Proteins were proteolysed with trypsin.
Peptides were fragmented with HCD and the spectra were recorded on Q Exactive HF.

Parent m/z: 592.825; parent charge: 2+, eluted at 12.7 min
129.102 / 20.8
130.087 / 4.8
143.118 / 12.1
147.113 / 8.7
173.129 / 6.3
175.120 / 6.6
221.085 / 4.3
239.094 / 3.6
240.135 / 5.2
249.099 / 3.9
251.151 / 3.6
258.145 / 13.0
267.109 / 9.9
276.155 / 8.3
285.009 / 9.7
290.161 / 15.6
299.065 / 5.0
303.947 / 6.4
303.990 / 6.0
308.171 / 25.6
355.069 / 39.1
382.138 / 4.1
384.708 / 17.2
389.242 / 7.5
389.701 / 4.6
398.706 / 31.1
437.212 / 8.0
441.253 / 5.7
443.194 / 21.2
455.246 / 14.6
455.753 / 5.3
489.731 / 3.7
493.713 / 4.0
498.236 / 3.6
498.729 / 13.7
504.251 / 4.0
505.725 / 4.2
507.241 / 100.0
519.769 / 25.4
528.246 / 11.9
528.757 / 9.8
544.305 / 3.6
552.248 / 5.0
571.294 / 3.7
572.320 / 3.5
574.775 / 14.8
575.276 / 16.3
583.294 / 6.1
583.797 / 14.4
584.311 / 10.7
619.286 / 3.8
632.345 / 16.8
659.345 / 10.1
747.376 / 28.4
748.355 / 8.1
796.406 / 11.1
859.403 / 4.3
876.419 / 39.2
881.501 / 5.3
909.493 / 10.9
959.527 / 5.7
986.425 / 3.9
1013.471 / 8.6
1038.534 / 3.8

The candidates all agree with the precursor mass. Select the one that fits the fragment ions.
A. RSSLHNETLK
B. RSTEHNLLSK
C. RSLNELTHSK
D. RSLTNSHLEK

The answer is D.

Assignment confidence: confident
Explained peaks: 398.706 [b7^2] | 519.769 [b9^2] | 129.102 [y1-18] | 455.246 [b8^2] | 258.145 [y2-18] | 796.406 [b7] | 909.493 [b8] | 584.311 [prec-17^2] | 659.345 [b6] | 147.113 [y1] | 276.155 [y2] | 389.242 [y3] | 441.253 [b4-17] | 881.501 [a8] | 130.087 [y1-17] | 389.701 [b7-18^2] | 1038.534 [b9] | 572.320 [b5]